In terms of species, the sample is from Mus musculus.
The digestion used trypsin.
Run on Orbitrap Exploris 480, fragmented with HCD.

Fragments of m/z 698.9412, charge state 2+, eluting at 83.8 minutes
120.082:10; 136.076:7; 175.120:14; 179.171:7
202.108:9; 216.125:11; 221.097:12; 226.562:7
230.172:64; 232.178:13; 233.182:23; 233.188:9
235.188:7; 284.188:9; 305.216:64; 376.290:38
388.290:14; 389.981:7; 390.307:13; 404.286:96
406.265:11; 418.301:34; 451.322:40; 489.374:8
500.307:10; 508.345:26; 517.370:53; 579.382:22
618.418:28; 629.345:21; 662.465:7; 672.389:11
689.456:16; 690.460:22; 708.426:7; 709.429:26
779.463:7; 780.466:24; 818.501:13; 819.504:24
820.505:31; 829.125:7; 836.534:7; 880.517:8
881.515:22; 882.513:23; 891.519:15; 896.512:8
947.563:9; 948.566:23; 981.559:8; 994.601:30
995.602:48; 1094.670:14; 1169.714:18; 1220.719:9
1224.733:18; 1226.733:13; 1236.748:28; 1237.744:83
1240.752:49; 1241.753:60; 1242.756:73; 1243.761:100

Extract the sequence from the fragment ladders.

Given a precursor m/z of 698.9412 and a charge of 2+, the neutral mass equals 1395.868 Da.

Series: y; read from: C-terminus; start: water plus a proton (19.018):
y1 451.322: +432.304 = K(+304.21)
y2 579.382: +128.060 = Q
y3 708.426: +129.044 = E
y4 779.463: +71.037 = A
y5 880.517: +101.054 = T
From the final y ion to the whole peptide (MH+): 516.36 = perhaps L/I + V, after taking off the terminal +304.21 (order unknown)

From the N-terminus, the b series, with one proton (1.007) as its origin:
b1 404.286: +403.279 = V with the terminal +304.21
b2 517.370: +113.084 = L/I
b3 618.418: +101.048 = T
b4 689.456: +71.038 = A
b5 818.501: +129.045 = E
Final b -> MH+ less water: 560.36 = perhaps K(+304.21) + Q (order unknown)

With a calculated mass of 1395.858 Da, [TMTpro]-VLTAEQK[TMTpro] is the matched peptide. Note that the steps do not separate L from I.

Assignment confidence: 0.99
Annotation: cleaved tag 305.22; a1 376.29; b1 404.29; y1 451.32; a2 489.37; b2 517.37; y2 579.38; b3 618.42; b4 689.46; y3 708.43; y4 779.46; b5 818.50; y5 880.52